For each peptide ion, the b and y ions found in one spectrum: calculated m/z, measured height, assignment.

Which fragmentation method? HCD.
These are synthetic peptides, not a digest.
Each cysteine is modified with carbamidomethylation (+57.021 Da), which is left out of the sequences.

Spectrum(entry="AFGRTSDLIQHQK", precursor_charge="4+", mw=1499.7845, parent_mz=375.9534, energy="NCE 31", peakList=[(147.113, 37, "y1"), (206.619, 6, "y3 2+"), (219.113, 18, "b2"), (270.648, 6, "y4 2+"), (275.171, 49, "y2"), (327.190, 22, "y5 2+"), (357.193, 3, "y9 3+"), (383.732, 13, "y6 2+"), (409.226, 2, "y10 3+"), (412.230, 100, "y3"), (428.234, 30, "y11 3+"), (432.235, 5, "b4"), (441.246, 2, "y7 2+"), (477.256, 17, "y12 3+"), (484.762, 2, "y8 2+"), (535.285, 5, "y9 2+"), (540.289, 96, "y4"), (641.847, 14, "y11 2+"), (653.373, 70, "y5"), (735.342, 18, "b7"), (766.457, 8, "y6"), (848.426, 4, "b8"), (881.484, 2, "y7")])

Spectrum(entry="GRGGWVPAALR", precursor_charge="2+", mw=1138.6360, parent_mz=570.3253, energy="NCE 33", peakList=[(175.119, 100, "y1"), (214.130, 30, "b2"), (264.169, 4, "y5 2+"), (271.151, 3, "b3"), (288.203, 6, "y2"), (355.690, 7, "b7 2+"), (359.240, 5, "y3"), (391.209, 11, "b8 2+"), (426.727, 12, "b9 2+"), (430.277, 4, "y4"), (483.269, 3, "b10 2+"), (514.252, 6, "b5"), (527.330, 99, "y5"), (541.815, 25, "y10 2+"), (613.320, 49, "b6"), (626.398, 24, "y6"), (781.410, 18, "b8"), (812.478, 11, "y7"), (852.448, 36, "b9"), (869.499, 13, "y8"), (926.521, 61, "y9"), (965.532, 33, "b10")])

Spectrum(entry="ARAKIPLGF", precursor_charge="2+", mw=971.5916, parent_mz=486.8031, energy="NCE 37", peakList=[(166.086, 39, "y1"), (223.108, 25, "y2"), (228.146, 8, "b2"), (270.684, 11, "b5 2+"), (299.183, 4, "b3"), (319.211, 60, "b6 2+"), (336.192, 6, "y3"), (375.753, 23, "b7 2+"), (404.264, 6, "b8 2+"), (427.278, 54, "b4"), (433.245, 21, "y4"), (540.362, 100, "b5"), (546.329, 2, "y5"), (637.414, 8, "b6"), (750.498, 11, "b7"), (807.520, 8, "b8")])

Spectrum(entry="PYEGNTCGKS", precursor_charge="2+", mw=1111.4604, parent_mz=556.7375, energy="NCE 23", peakList=[(106.050, 4, "y1"), (261.123, 38, "b2"), (291.166, 13, "y3"), (390.166, 32, "b3"), (451.197, 8, "y4"), (508.211, 10, "y9 2+"), (552.245, 9, "y5"), (723.309, 38, "y7"), (822.309, 9, "b7"), (852.352, 100, "y8"), (1015.415, 29, "y9")])

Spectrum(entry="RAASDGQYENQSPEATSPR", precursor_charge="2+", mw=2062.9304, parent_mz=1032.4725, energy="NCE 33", peakList=[(175.119, 3, "y1"), (228.146, 1, "b2"), (272.172, 6, "y2"), (299.183, 1, "b3"), (359.204, 3, "y3"), (386.215, 2, "b4"), (460.251, 2, "y4"), (501.242, 100, "b5"), (531.289, 23, "y5"), (686.322, 3, "b7"), (757.384, 9, "y7"), (767.332, 1, "b14 2+"), (844.416, 5, "y8"), (849.385, 3, "b8"), (972.474, 4, "y9"), (978.428, 11, "b9"), (1086.517, 11, "y10"), (1092.470, 2, "b10"), (1215.560, 2, "y11"), (1220.529, 3, "b11"), (1307.561, 8, "b12"), (1378.623, 1, "y12"), (1533.656, 7, "b14"), (1563.703, 30, "y14")])

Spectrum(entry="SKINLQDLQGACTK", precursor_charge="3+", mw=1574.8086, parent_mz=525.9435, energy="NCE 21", peakList=[(147.113, 3, "y1"), (216.134, 12, "b2"), (248.160, 3, "y2"), (268.628, 2, "y5 2+"), (278.676, 1, "b5 2+"), (329.218, 4, "b3"), (332.658, 13, "y6 2+"), (342.706, 8, "b6 2+"), (389.200, 8, "y7 2+"), (400.219, 22, "b7 2+"), (408.191, 5, "y3"), (443.261, 15, "b4"), (446.713, 4, "y8 2+"), (456.761, 15, "b8 2+"), (479.228, 7, "y4"), (510.743, 8, "y9 2+"), (520.790, 17, "b9 2+"), (536.250, 100, "y5"), (549.301, 3, "b10 2+"), (556.345, 10, "b5"), (567.285, 6, "y10 2+"), (624.306, 2, "y11 2+"), (664.308, 64, "y6"), (664.835, 1, "b12 2+"), (680.848, 6, "y12 2+"), (684.404, 8, "b6"), (777.392, 6, "y7"), (799.431, 50, "b7"), (892.419, 15, "y8"), (912.515, 20, "b8")])

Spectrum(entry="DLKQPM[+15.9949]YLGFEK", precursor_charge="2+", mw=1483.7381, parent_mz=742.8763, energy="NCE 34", peakList=[(147.113, 31, "y1"), (229.118, 9, "b2"), (276.155, 18, "y2"), (357.213, 21, "b3"), (423.224, 16, "y3"), (480.245, 61, "y4"), (485.272, 80, "b4"), (500.744, 9, "y8 2+"), (582.325, 2, "b5"), (593.329, 27, "y5"), (628.821, 15, "y10 2+"), (685.363, 5, "y11 2+"), (729.360, 2, "b6"), (756.393, 24, "y6"), (892.423, 1, "b7"), (903.428, 6, "y7"), (1000.481, 100, "y8"), (1062.529, 2, "b9"), (1128.539, 10, "y9"), (1256.634, 3, "y10")])

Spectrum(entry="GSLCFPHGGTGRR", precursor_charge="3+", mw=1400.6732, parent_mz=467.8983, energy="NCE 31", peakList=[(145.061, 6, "b2"), (175.119, 18, "y1"), (258.145, 3, "b3"), (302.170, 3, "y6 2+"), (370.699, 17, "y7 2+"), (419.226, 60, "y8 2+"), (492.760, 49, "y9 2+"), (572.775, 100, "y10 2+"), (603.332, 5, "y6"), (629.317, 30, "y11 2+"), (740.391, 1, "y7"), (837.444, 5, "y8")])

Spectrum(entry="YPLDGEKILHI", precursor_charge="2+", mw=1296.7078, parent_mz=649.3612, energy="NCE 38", peakList=[(132.102, 9, "y1"), (261.123, 29, "b2"), (269.161, 100, "y2"), (382.245, 19, "y3"), (405.248, 6, "y7 2+"), (462.761, 6, "y8 2+"), (489.234, 9, "b4"), (495.329, 9, "y4"), (567.830, 12, "y10 2+"), (803.393, 10, "b7"), (809.488, 19, "y7"), (924.515, 36, "y8"), (1037.599, 19, "y9")])

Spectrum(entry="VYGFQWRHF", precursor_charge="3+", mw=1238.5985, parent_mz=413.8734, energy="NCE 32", peakList=[(166.086, 51, "y1"), (263.139, 8, "b2"), (303.145, 28, "y2"), (387.196, 17, "y5 2+"), (459.246, 30, "y3"), (460.730, 17, "y6 2+"), (489.241, 50, "y7 2+"), (570.772, 25, "y8 2+"), (645.326, 100, "y4"), (773.384, 93, "y5"), (920.453, 20, "y6"), (977.474, 43, "y7")])

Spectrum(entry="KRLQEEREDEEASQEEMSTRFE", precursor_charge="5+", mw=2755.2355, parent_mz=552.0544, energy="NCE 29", peakList=[(148.060, 27, "y1"), (226.119, 2, "y3 2+"), (295.129, 2, "y2"), (320.158, 2, "y5 2+"), (385.679, 4, "y6 2+"), (451.230, 7, "y3"), (481.567, 11, "b11 3+"), (505.246, 18, "b12 3+"), (534.257, 15, "b13 3+"), (552.278, 100, "y4"), (576.943, 3, "b14 3+"), (592.805, 3, "b9 2+"), (619.957, 10, "b15 3+"), (639.310, 56, "y5"), (657.326, 8, "b10 2+"), (721.847, 23, "b11 2+"), (757.366, 40, "b12 2+"), (770.350, 33, "y6"), (800.882, 15, "b13 2+"), (864.911, 17, "b14 2+"), (899.393, 8, "y7"), (929.432, 14, "b15 2+"), (1028.435, 3, "y8")])

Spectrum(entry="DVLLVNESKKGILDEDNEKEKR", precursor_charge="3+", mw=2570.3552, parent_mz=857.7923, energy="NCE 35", peakList=[(175.119, 29, "y1"), (215.103, 100, "b2"), (303.214, 28, "y2"), (328.187, 95, "b3"), (402.222, 4, "y6 2+"), (432.257, 7, "y3"), (441.271, 21, "b4"), (459.736, 2, "y7 2+"), (524.257, 5, "y8 2+"), (540.339, 1, "b5"), (560.352, 10, "y4"), (581.770, 1, "y9 2+"), (592.338, 1, "b11 2+"), (638.312, 3, "y10 2+"), (689.394, 3, "y5"), (694.854, 1, "y11 2+"), (723.365, 3, "y12 2+"), (783.425, 1, "b7"), (787.413, 9, "y13 2+"), (803.437, 15, "y6"), (851.460, 4, "y14 2+"), (894.976, 5, "y15 2+"), (918.464, 6, "y7"), (941.991, 1, "b17 2+"), (959.497, 2, "y16 2+"), (1016.519, 7, "y17 2+"), (1047.506, 9, "y8"), (1066.053, 8, "y18 2+"), (1122.595, 4, "y19 2+"), (1162.533, 8, "y9"), (1275.618, 6, "y10"), (1445.723, 1, "y12")])

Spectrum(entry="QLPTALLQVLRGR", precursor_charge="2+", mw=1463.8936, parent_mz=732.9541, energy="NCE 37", peakList=[(175.119, 18, "y1"), (232.140, 7, "y2"), (242.150, 14, "b2"), (339.203, 2, "b3"), (388.242, 1, "y3"), (421.272, 1, "y7 2+"), (477.814, 3, "y8 2+"), (501.326, 3, "y4"), (511.287, 3, "b5"), (513.333, 4, "y9 2+"), (563.856, 3, "y10 2+"), (600.394, 1, "y5"), (612.383, 100, "y11 2+"), (624.372, 3, "b6"), (668.925, 12, "y12 2+"), (728.453, 6, "y6"), (841.537, 7, "y7"), (954.621, 6, "y8"), (1025.658, 4, "y9"), (1126.705, 4, "y10"), (1223.758, 29, "y11"), (1233.768, 1, "b11")])